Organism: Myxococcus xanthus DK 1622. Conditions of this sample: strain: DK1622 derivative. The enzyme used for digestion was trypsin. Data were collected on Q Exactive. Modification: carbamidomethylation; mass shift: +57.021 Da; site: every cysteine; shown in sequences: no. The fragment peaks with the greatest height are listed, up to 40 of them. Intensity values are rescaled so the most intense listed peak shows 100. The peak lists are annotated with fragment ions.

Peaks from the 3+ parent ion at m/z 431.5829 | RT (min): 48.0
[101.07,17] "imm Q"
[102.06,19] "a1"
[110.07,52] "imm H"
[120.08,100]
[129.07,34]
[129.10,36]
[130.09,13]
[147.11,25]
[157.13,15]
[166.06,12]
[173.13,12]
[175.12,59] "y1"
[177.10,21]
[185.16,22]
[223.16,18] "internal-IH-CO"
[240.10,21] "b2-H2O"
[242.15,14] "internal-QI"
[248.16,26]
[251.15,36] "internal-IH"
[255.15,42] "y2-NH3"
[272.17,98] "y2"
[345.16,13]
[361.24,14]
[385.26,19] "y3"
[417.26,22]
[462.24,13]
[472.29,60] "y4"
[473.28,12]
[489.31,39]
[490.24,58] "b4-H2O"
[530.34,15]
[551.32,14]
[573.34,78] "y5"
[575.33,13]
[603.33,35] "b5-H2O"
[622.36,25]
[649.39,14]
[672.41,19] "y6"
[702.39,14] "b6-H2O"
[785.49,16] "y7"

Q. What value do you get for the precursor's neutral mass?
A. It is 1291.727 Da, since (m/z − 1.00728) × 3 gives that value.

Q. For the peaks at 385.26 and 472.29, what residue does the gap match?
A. Observed 87.03, residue mass 87.03, matched to serine (S).

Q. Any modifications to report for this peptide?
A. No, there is none to report.

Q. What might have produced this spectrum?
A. EQIHLVTSIPR
How sure: 99%

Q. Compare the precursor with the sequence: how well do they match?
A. Theoretical m/z = 431.5822, thus error = +1.6 ppm.

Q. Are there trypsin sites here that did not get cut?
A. Zero.